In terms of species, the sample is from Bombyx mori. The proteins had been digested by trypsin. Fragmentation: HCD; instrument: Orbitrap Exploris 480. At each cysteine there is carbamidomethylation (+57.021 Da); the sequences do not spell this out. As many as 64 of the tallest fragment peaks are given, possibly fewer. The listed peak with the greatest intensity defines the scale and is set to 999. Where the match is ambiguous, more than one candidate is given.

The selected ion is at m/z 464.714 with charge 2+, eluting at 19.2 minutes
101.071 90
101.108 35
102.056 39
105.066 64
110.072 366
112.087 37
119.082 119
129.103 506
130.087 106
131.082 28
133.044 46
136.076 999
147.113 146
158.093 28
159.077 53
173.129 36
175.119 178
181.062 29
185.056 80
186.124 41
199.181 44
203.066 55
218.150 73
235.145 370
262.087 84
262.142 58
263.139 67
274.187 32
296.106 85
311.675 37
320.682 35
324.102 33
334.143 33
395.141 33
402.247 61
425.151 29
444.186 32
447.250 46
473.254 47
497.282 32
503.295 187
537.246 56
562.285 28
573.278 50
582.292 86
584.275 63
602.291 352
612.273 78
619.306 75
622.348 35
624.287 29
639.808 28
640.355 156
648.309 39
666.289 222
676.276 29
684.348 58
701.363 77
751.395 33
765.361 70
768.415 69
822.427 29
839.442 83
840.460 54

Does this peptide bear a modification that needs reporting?
Yes, oxidation on M4.

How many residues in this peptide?
7 residues.

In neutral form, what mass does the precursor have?
927.413 Da, found by subtracting 1.00728 from the m/z and multiplying the difference by 2.

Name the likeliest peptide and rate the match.
YVEM(ox)QSR
Reliability: probable, 95%

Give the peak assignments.
ion	m/z
immonium Q	101.071
immonium E	102.056
immonium R-NH3	112.087
immonium Y	136.076
y1-NH3	158.093
y1	175.119
a2	235.145
b2	263.139
y4	537.246
y5-CH4SO	602.291
y5	666.289
y6-CH4SO	701.363
y6	765.361
Likely co-fragmented peptide: KTCYAQHTQVR, charge 3, m/z 464.57; its peaks: y2 274.187, y3 402.247, y4 503.295, y5 640.355, y6 768.415